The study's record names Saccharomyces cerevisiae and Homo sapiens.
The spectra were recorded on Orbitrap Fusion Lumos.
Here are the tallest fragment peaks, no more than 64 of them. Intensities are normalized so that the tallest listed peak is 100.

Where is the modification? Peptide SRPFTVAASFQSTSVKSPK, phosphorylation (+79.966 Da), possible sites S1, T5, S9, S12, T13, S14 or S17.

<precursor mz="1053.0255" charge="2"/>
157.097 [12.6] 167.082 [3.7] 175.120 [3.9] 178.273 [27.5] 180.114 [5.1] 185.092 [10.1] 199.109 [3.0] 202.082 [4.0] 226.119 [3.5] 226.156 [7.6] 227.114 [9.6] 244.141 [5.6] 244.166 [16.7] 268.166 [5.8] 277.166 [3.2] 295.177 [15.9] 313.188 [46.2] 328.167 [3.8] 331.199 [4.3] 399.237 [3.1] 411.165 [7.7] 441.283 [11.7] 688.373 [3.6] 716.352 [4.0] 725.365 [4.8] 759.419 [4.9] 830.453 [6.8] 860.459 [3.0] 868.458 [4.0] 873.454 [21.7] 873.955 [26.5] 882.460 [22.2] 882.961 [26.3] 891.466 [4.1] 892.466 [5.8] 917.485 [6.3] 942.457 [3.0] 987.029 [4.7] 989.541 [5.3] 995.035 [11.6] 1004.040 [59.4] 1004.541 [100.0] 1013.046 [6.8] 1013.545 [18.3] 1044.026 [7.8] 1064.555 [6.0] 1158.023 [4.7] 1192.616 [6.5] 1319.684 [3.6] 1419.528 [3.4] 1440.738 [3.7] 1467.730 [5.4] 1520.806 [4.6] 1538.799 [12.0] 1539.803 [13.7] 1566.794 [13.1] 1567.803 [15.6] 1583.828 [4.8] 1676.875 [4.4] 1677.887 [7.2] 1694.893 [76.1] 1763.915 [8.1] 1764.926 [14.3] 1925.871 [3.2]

Assigned site S17: SRPFTVAASFQSTSVKS(ph)PK. Supporting ion data: y3 at 411.165, b15 at 1566.794 and b16 at 1694.893. Fit: S17, not S14. y3 at 411.165, b15 at 1566.794 and b16 at 1694.893: consistent with S17, not with T13. Fits S17, not S12: y3 at 411.165, b15 at 1566.794 and b16 at 1694.893.

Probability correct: 99%
Fragment matches: y2-H2O = 226.156, b2-NH3 = 227.114, b2 = 244.141, y2 = 244.166, y3 = 411.165, y4-H3PO4 = 441.283, b6 = 688.373, y6 = 725.365, b7 = 759.419, b8 = 830.453, b17-H3PO4++ = 882.460, b17-H3PO4++ isotope = 882.961, b9 = 917.485, precursor-H3PO4++ = 1004.040, precursor-H3PO4++ isotope = 1004.541, precursor-H2O++ = 1044.026, b10 = 1064.555, b11 = 1192.616, y13-H3PO4 = 1319.684, b14 = 1467.730, a15 = 1538.799, a15 isotope = 1539.803, b15 = 1566.794, b15 isotope = 1567.803, b16-H2O = 1676.875, b16-H2O isotope = 1677.887, b16 = 1694.893, b17-H3PO4 = 1763.915, b17-H3PO4 isotope = 1764.926